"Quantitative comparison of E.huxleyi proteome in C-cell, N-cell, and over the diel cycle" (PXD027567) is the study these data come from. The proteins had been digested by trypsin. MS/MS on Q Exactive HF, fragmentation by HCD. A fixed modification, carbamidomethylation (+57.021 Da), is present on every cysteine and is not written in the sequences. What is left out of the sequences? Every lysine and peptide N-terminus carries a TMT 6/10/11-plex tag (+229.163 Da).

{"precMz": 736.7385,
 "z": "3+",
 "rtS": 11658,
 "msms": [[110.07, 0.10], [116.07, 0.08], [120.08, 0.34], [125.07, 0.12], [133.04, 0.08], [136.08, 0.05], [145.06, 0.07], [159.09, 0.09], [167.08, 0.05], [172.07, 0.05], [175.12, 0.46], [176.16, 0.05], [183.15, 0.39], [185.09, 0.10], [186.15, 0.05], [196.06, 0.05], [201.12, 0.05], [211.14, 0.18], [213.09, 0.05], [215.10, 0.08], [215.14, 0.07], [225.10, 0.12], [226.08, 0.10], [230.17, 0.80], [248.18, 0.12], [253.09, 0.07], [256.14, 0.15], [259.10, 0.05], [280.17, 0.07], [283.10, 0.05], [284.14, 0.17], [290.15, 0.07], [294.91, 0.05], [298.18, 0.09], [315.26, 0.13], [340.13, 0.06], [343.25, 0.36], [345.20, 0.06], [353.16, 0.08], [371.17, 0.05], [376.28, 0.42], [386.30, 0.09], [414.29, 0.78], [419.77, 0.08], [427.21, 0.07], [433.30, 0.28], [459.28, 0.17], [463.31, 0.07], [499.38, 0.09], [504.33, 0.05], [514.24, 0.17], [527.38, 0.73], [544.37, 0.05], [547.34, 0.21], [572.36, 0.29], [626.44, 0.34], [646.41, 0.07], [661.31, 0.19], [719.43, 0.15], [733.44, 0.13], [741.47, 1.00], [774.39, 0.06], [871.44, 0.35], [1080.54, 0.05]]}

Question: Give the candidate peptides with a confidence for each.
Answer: LAIVDPLSGNQPLFSHDR
How sure: 99%

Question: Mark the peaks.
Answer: H immonium at 110.07, F immonium at 120.08, int(SG) at 145.06, int(GN) at 172.07, y1 at 175.12, int(PL-CO) at 183.15, int(DP-CO) at 185.09, int(LS) at 201.12, int(PL) at 211.14, int(DP) at 213.09, int(VD) at 215.10, int(SH) at 225.10, tag ion at 230.17, int(HD) at 253.09, int(SGN) at 259.10, int(PLS-H2O) at 280.17, y2 at 290.15, int(PLS) at 298.18, a1 at 315.26, int(SHD) at 340.13, b1 at 343.25, a2 at 386.30, b2 at 414.29, y3 at 427.21, a3 at 499.38, y4 at 514.24, b3 at 527.38, b4 at 626.44, y5 at 661.31, b5 at 741.47, y6 at 774.39, y7 at 871.44

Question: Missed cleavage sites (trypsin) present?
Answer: No.

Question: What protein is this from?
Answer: asparagine synthase (glutamine-hydrolyzing) (EMIHUDRAFT_66467, R1E035), residues 57 to 74; number of other genes with the same peptide: 1.

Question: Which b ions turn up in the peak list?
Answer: b1, b2, b3, b4 and b5.

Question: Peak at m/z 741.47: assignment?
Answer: That peak, m/z 741.47, is b5: the first 5 residues (LAIVD), charge 1+.